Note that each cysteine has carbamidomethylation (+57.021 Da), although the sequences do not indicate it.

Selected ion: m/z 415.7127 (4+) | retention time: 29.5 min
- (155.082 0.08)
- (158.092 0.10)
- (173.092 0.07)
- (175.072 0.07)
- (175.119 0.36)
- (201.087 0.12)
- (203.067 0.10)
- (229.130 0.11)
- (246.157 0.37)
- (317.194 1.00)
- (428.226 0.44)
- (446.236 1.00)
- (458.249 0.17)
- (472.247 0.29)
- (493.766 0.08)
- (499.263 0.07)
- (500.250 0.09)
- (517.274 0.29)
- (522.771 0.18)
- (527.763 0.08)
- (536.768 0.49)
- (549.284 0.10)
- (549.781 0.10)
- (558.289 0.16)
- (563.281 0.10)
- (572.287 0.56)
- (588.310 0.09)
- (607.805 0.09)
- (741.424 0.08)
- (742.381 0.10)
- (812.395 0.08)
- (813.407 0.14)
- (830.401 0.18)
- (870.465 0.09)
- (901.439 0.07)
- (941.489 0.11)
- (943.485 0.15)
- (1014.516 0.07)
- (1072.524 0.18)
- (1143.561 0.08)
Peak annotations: 175.119 y1 +R, 246.157 y2 +A, 317.194 y3 +A, 446.236 y4 +E, 517.274 y5 +A, 588.310 y6 +A, 203.067 b2 +SD, 830.401 b7, 943.485 b8 +L, 472.247 b8++, 1072.524 b9 +E, 536.768 b9++, 1143.561 b10 +A, 572.287 b10++, 607.805 b11++ +A, 158.092 y1-NH3, 229.130 y2-NH3, 428.226 y4-H2O, 499.263 y5-H2O, 500.250 y5-NH3, 813.407 y8-NH3, 812.395 b7-H2O, 527.763 b9-H2O++, 563.281 b10-H2O++, 175.072 a2, 173.092 internal-EA-CO, 201.087 internal-EA
Peptide call: SDKIRDDLEAAEAAR (high)
Chemical formula: C67H114N22O27
Explained intensity: 83%
Backbone bonds with an ion: 9 of 14
Protein: ATP synthase subunit b (atpF, A0A0D8FWR0)
Location: 50-64
Order taken from the database: S1-D2, K3-D7

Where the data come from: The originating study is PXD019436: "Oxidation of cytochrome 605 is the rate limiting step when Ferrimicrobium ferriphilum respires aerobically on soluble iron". Taxon: Ferrimicrobium acidiphilum DSM 19497. Cells lysed in 1% SDS with sonication, reduced with TCEP, alkylated with iodoacetamide, chloroform-methanol precipitated, trypsin digested, SepPak cleaned, basic reverse phase fractionated into 12 fractions; nano C18 LC on Orbitrap Fusion, DDA HCD. Sample details: strain: DSM 19497; material: cells. Digestion enzyme: trypsin. Peptides were fragmented with HCD and the spectra were recorded on Orbitrap Fusion.